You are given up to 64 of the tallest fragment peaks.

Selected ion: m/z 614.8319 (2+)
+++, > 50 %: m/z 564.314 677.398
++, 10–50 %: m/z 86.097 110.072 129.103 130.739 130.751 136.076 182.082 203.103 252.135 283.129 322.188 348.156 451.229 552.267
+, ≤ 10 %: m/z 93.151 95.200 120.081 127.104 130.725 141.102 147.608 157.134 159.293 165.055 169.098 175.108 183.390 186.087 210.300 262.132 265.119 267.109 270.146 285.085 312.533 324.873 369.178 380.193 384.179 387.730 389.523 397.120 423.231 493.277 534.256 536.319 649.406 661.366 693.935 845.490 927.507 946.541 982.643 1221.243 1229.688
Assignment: ALHELIPATTY (very high)
PTMs: none
Molecular formula: C57H89N13O17
Precursor mass error: -0.6 ppm
Explained intensity: 76%
Bond coverage: 8 of 10
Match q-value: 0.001
Taxon: Homo sapiens
Observed mass: 1227.649 Da
Interpreted peaks:
- b6, 677.398
- b5, 564.314
- y2, 283.129
- y1, 182.082
- b4, 451.229
- immonium L/I, 86.097
- immonium Y, 136.076
- internal-PAT-H2O, 252.135
- immonium H, 110.072
- b3, 322.188
- y5, 552.267
- internal-TT, 203.103
- internal-PA, 169.098
- a6, 649.406
- internal-LHEL, 493.277
- internal-LHE, 380.193
- b8, 845.490
- internal-HE, 267.109
- b9, 946.541
- b7^2, 387.730
- internal-PAT, 270.146
- y5-H2O, 534.256
- internal-TT-CO, 175.108
- a2, 157.134
- a5, 536.319
- internal-PA-CO, 141.102
- y3, 384.179
- y2-H2O, 265.119

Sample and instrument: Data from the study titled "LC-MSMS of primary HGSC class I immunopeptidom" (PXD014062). The biological material was derived from Homo sapiens. Experimental condition: material: ovarian tumor tissue; clinical group: high-grade serous ovarian carcinoma; extract: MHC class I immunoprecipitated peptides (W6/32). Enzyme: none (no digestion step). For these measurements the instrument was Q Exactive HF.